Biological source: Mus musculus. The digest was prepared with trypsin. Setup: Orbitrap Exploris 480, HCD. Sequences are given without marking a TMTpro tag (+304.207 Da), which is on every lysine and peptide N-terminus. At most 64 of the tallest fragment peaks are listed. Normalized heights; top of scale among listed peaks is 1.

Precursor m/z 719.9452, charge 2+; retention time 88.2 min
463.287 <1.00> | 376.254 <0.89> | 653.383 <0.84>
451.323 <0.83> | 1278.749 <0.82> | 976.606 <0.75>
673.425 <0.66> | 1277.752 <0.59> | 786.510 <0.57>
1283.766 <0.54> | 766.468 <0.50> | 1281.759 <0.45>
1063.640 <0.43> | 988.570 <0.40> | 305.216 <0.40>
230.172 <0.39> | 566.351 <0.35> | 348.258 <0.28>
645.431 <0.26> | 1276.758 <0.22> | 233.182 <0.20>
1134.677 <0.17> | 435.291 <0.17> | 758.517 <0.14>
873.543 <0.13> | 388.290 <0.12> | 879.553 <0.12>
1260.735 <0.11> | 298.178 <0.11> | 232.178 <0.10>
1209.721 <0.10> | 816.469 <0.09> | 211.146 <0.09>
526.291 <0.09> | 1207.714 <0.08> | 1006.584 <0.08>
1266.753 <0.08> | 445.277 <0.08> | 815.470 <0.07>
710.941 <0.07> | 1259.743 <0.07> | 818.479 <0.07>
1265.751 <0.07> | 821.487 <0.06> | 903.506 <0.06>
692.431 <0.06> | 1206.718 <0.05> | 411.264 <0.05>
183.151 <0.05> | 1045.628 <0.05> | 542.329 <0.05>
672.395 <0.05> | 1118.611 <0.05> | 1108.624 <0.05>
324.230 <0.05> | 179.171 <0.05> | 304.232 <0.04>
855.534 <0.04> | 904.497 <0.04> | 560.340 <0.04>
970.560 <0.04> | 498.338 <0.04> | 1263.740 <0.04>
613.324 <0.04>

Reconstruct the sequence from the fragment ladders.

The precursor has m/z 719.9452 and charge 2+, which gives a neutral mass of 1437.876 Da.

With water plus a proton (19.018) as the starting point, the y ladder from the C-terminus reads:
y1 451.323: +432.305 = K(+304.21)
y2 566.351: +115.028 = D
y3 653.383: +87.032 = S
y4 766.468: +113.085 = L/I
y5 879.553: +113.085 = L/I
y6 976.606: +97.053 = P
y7 1063.640: +87.034 = S
Between the last y ion and the whole peptide (MH+): 375.24 = A with the terminal +304.21

We read the b series from the N-terminus, starting from a proton (1.007):
b1 376.254: +375.247 = A with the terminal +304.21
b2 463.287: +87.033 = S
b3 560.340: +97.053 = P
b4 673.425: +113.085 = L/I
b5 786.510: +113.085 = L/I
b6 873.543: +87.033 = S
b7 988.570: +115.027 = D
From: last b ion; to: whole peptide (MH+ - H2O); difference: 432.30 = K(+304.21)

The peptide comes out as ASPLLSDK, calculated mass 1437.869 Da. The mass differences alone cannot distinguish L from I.

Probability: 0.99
Annotation:
463.287  b2
376.254  b1
653.383  y3
451.323  y1
976.606  y6
673.425  b4
786.510  b5
766.468  y4
1063.640  y7
988.570  b7
305.216  tag ion
566.351  y2
348.258  a1
645.431  a4
435.291  a2
758.517  a5
873.543  b6
879.553  y5
298.178  internal-SPL
211.146  internal-PL
526.291  internal-PLLSD
445.277  b2-H2O
710.941  precursor-H2O++
411.264  internal-SPLL
183.151  internal-PL-CO
1045.628  y7-H2O
542.329  b3-H2O
324.230  internal-PLL
855.534  b6-H2O
560.340  b3
970.560  b7-H2O